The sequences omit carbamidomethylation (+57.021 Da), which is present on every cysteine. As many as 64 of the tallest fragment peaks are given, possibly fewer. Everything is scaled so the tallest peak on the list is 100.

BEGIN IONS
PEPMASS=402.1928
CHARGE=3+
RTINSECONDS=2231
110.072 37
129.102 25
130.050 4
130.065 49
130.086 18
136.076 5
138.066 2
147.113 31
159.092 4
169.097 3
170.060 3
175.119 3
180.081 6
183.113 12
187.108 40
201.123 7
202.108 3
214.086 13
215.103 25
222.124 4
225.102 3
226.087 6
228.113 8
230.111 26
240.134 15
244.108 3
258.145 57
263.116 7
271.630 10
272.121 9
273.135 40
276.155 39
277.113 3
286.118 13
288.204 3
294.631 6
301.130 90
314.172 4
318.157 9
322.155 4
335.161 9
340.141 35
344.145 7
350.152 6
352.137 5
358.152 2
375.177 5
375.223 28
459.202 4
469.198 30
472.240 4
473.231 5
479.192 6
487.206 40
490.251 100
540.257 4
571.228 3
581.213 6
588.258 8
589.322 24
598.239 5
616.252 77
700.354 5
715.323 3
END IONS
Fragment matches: 147.11 = y1 +K, 276.16 = y2 +E, 375.22 = y3 +V, 490.25 = y4 +D, 589.32 = y5 +V, 301.13 = b2 +HY, 487.21 = b3 +W, 244.11 = b3++, 616.25 = b4 +E, 715.32 = b5 +V, 129.10 = y1-H2O, 130.09 = y1-NH3, 258.15 = y2-H2O, 472.24 = y4-H2O, 700.35 = y6-H2O, 469.20 = b3-H2O, 598.24 = b4-H2O, 273.14 = a2, 588.26 = a4, 187.11 = int. VD-CO, 215.10 = int. VD, 314.17 = int. VDV, 322.16 = int. YW-CO, 344.15 = int. EVD, 350.15 = int. YW, 479.19 = int. YWE, 110.07 = imm H, 136.08 = imm Y, 159.09 = imm W
Assignment: HYWEVDVEK [very high]
Modified residues: none; Monoisotopic mass: 1203.5560 Da; Mass error: +0.4 ppm; Protein: Probable E3 ubiquitin-protein ligase TRIML2 (TRIML2, Q8N7C3); Position in protein: 304-312; Species: Homo sapiens; Observed mass: 1203.557 Da; Order not fixed by the main ion series: H1-Y2

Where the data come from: The biological material was derived from Homo sapiens. Proteins were cut into peptides with trypsin. Fragmentation by HCD.